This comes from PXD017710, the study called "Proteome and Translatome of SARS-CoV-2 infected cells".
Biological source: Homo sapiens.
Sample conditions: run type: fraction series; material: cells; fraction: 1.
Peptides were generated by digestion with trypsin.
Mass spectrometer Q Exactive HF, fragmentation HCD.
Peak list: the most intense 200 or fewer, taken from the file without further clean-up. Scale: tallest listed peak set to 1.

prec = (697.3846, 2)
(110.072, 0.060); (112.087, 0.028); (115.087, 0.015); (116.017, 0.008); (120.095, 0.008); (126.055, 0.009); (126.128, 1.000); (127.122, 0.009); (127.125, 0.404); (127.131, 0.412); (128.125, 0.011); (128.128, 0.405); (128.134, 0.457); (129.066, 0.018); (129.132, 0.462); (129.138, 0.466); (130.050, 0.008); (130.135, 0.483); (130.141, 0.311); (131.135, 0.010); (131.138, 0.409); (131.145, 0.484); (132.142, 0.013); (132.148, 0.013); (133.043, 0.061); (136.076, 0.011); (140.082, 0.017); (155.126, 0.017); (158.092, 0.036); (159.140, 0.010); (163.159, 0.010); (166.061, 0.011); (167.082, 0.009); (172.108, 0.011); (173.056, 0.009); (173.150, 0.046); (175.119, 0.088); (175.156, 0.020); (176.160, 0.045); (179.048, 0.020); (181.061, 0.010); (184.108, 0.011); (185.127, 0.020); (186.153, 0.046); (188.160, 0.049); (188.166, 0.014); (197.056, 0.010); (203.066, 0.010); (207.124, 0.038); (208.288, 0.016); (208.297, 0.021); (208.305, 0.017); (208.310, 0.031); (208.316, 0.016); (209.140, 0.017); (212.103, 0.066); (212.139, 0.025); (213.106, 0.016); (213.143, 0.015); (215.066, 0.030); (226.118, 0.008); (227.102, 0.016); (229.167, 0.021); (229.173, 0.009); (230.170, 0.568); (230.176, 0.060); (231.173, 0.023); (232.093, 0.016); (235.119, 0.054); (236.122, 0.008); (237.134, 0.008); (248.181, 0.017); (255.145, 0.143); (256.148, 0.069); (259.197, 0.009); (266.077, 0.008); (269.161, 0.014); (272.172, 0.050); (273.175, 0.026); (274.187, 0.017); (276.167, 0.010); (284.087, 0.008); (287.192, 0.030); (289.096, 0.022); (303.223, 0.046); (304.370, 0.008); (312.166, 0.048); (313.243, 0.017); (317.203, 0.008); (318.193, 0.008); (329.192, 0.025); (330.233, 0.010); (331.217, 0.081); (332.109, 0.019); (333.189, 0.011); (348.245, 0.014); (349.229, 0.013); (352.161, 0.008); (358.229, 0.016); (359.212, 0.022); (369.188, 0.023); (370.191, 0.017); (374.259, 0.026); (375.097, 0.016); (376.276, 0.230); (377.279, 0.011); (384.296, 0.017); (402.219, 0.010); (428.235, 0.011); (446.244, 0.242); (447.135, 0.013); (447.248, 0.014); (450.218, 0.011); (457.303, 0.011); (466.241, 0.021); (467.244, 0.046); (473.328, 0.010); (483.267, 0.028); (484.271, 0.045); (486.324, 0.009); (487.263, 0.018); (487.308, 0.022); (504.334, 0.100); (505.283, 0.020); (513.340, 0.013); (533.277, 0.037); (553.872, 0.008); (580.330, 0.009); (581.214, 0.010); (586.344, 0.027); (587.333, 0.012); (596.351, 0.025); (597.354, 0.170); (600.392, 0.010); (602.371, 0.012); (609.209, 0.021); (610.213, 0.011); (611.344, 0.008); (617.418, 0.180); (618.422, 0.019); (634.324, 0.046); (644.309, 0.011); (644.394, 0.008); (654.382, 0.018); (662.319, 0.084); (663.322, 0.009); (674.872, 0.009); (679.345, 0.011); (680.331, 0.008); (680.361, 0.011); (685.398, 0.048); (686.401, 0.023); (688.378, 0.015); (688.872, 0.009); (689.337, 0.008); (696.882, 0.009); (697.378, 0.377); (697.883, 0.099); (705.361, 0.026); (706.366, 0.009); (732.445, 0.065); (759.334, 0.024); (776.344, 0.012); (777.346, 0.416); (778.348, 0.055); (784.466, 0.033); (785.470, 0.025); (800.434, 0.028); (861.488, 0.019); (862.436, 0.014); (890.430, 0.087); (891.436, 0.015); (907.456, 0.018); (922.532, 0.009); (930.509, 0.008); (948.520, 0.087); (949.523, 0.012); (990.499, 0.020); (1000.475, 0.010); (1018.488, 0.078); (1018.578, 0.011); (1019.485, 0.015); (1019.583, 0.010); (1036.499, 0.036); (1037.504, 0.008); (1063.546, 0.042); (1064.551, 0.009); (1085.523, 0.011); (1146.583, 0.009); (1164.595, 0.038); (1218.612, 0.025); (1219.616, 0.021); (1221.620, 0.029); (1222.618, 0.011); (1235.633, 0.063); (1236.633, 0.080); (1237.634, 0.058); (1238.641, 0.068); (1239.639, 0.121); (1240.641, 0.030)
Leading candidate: [+229.1629]-TDSEDLQK[+229.1629]
Confidence: 0.99
Monoisotopic mass: 1392.7502 Da; Precursor error: +3.2 ppm; Cleavages seen: 7 of 7; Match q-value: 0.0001; Organism: Homo sapiens; Neutral mass: 1392.755 Da; Residues whose order the peaks leave open: none
Assignments: 126.128 [reporter ion] | 127.122 [reporter ion] | 127.125 [reporter ion] | 127.131 [reporter ion] | 128.125 [reporter ion] | 128.128 [reporter ion] | 128.134 [reporter ion] | 129.132 [reporter ion] | 129.138 [reporter ion] | 130.135 [reporter ion] | 130.141 [reporter ion] | 131.135 [reporter ion] | 131.138 [reporter ion] | 131.145 [reporter ion] | 132.142 [reporter ion 13C] | 132.148 [reporter ion 13C] | 230.170 [whole tag] | 231.173 [whole tag 13C] | 303.223 [a1] | 331.217 [b1] | 332.109 [internal DSE] | 376.276 [y1] | 377.279 [y1 13C] | 428.235 [b2-H2O] | 446.244 [b2] | 447.135 [internal DSED] | 447.248 [b2 13C] | 486.324 [y2-H2O] | 487.308 [y2-NH3] | 504.334 [y2] | 505.283 [a3] | 533.277 [b3] | 600.392 [y3-NH3] | 617.418 [y3] | 618.422 [y3 13C] | 634.324 [a4] | 644.309 [b4-H2O] | 662.319 [b4] | 663.322 [b4 13C] | 688.378 [prec-H2O++] | 697.378 [prec++] | 697.883 [prec++ 13C] | 732.445 [y4] | 759.334 [b5-H2O] | 777.346 [b5] | 778.348 [b5 13C] | 861.488 [y5] | 862.436 [a6] | 890.430 [b6] | 891.436 [b6 13C] | 930.509 [y6-H2O] | 948.520 [y6] | 949.523 [y6 13C] | 990.499 [a7] | 1000.475 [b7-H2O] | 1018.488 [b7] | 1019.485 [b7 13C] | 1063.546 [y7] | 1064.551 [y7 13C]